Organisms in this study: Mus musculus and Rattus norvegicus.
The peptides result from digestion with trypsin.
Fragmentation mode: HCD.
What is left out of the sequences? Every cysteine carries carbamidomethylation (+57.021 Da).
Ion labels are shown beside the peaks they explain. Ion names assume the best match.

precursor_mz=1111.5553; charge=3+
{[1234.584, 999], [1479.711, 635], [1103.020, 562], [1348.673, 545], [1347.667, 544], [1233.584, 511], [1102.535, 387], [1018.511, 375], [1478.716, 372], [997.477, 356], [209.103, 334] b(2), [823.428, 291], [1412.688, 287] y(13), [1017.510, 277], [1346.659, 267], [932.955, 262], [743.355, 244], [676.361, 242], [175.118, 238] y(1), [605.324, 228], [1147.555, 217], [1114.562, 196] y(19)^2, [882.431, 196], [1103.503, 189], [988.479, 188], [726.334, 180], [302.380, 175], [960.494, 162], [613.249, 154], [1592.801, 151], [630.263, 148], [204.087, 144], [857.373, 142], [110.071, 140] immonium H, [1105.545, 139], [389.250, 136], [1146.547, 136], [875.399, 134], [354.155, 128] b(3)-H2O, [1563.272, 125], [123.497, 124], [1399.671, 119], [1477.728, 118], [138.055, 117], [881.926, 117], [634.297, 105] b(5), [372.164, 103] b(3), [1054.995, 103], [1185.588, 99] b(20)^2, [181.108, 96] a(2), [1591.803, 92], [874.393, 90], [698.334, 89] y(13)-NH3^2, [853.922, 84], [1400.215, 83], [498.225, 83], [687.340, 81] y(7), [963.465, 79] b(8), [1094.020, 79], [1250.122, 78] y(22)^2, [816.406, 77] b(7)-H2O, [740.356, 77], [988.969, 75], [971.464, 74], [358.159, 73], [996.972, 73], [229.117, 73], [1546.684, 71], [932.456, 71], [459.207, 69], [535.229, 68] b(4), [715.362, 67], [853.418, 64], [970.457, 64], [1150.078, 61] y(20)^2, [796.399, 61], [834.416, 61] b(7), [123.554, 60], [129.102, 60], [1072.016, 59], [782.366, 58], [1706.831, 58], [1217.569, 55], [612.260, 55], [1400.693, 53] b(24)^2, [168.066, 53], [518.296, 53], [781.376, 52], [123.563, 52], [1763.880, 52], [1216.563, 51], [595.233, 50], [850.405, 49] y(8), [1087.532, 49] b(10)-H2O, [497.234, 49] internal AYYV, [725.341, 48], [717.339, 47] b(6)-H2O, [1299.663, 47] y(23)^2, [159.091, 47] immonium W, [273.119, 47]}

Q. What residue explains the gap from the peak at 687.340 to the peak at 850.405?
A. A difference of 163.065 is observed; it matches tyrosine (Y), residue mass 163.063.

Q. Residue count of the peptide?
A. 29 residues in total.

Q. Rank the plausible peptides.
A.
#1 HAYYVTVEAAPYWLQKPQSHLYGPGETAR, confident
Probable co-eluting peptide: LDETGNLMISEGHFASETIR [z=2] - b(2) 229.117, b(3) 358.159, y(3) 389.250, b(4) 459.207, y(4) 518.296, y(5) 605.324, b(6) 630.263, y(6) 676.361, b(7) 743.355, y(7) 823.428, b(8) 874.393, y(8) 960.494, y(9) 1017.510, y(10) 1146.547, y(11) 1233.584, y(12) 1346.659